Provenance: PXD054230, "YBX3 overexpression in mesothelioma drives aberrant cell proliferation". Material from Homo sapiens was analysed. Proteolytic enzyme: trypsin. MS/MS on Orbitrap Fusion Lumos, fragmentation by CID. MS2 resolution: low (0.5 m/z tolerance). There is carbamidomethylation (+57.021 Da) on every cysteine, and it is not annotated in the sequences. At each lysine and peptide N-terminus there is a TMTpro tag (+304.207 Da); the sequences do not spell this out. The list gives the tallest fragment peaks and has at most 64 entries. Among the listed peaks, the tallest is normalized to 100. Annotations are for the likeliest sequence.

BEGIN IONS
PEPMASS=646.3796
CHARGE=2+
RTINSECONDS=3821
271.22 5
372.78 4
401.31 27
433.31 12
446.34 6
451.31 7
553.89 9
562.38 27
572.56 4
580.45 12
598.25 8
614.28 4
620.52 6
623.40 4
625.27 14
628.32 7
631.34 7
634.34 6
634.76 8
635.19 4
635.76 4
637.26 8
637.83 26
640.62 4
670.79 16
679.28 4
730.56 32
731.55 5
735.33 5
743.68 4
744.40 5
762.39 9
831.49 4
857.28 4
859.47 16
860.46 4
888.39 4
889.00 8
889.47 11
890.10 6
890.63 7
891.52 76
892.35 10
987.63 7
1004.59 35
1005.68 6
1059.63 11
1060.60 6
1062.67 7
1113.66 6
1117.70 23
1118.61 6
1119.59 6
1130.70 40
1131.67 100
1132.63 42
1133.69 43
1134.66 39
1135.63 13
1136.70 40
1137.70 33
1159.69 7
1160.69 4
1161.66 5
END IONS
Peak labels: 401.31 y3+; 730.56 y6+; 859.47 y7+; 433.31 b1+; 562.38 b2+; 762.39 b4+; 891.52 b5+; 1004.59 b6+; 1117.70 b7+; 271.22 y2-NH3+; 631.34 b3-H2O+; 744.40 b4-H2O+; 987.63 b6-NH3+; 731.55 y6+ iso1; 860.46 y7+ iso1; 892.35 b5+ iso1; 1005.68 b6+ iso1; 1118.61 b7+ iso1
Proposed peptide: QESLELIR (98%)
Modified residues: only the fixed ones
Elemental formula: C50[13C]7H99N13[15N]2O18
Theoretical neutral mass: 1290.7468 Da
Precursor mass error: -1.7 ppm
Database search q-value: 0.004